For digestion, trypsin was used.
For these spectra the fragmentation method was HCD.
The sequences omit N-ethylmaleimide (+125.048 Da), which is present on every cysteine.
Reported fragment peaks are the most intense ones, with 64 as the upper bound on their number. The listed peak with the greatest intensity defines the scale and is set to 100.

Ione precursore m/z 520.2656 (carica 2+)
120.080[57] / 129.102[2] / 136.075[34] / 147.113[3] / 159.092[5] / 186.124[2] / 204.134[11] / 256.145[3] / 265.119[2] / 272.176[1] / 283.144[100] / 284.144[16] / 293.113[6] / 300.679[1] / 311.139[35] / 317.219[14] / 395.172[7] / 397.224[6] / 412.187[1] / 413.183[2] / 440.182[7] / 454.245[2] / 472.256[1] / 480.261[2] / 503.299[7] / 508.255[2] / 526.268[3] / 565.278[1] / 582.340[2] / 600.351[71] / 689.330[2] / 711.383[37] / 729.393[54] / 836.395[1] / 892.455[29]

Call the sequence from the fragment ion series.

Charge 2+ and m/z 520.2656 put the neutral mass of the precursor at 1038.517 Da.

y ladder (C-terminus first), start = water + proton (19.018):
y1 147.113: +128.095 = K
y2 204.134: +57.021 = G
y3 317.219: +113.085 = L/I
y4 503.299: +186.080 = W
y5 600.351: +97.052 = P
y6 729.393: +129.042 = E
y7 892.455: +163.062 = Y
Last y ion to whole peptide (MH+): 147.07 = F

We read the b series from the N-terminus, starting from a proton (1.007):
b2 311.139: +310.132 = tentatively F + Y, order unknown
b3 440.182: +129.043 = E
b(n) 836.395: +396.213 = an unresolved gap
Mass difference, last b ion to MH+ minus H2O: 185.12 = tentatively G + K, order unknown

Spectrum assigned to FYEPWLGK (calc. 1038.517 Da). The mass differences alone cannot distinguish L from I.

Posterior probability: 99%
Assignments: a2 at 283.14, y5 at 600.35, imm(F) at 120.08, y6 at 729.39, y6-H2O at 711.38, b2 at 311.14, imm(Y) at 136.08, y7 at 892.46, y3 at 317.22, y2 at 204.13, int(EPW-H2O) at 395.17, y4 at 503.30, b3 at 440.18, int(PWL) at 397.22, int(YE) at 293.11, imm(W) at 159.09, int(EPWL) at 526.27, y1 at 147.11, y1-H2O at 129.10, int(YE-CO) at 265.12, int(EPW) at 413.18, y2-H2O at 186.12, int(PWLG) at 454.25, a3 at 412.19, y5++ at 300.68, b6 at 836.40